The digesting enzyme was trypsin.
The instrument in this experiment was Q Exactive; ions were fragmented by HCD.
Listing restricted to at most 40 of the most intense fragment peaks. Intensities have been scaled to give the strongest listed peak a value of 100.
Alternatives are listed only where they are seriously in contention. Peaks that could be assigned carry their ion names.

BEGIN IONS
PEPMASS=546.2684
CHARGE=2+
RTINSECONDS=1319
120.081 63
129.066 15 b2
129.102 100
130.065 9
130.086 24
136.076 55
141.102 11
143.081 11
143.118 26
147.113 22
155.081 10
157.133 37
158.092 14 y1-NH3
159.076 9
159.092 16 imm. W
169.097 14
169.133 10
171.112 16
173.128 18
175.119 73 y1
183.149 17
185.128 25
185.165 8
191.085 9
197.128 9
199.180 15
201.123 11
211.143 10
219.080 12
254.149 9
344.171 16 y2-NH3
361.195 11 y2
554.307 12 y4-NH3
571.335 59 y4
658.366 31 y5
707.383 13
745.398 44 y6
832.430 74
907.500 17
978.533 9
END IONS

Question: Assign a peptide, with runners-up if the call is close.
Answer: AGM[+15.9949]ASSPLWR
Chance of being right: 99%
Could also be: -

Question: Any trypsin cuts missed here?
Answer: No site was missed.

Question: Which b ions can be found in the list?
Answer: b2.

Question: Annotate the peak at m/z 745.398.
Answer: You are looking at y6 at m/z 745.398, which corresponds to the last 6 residues (SSPLWR), charge 1+.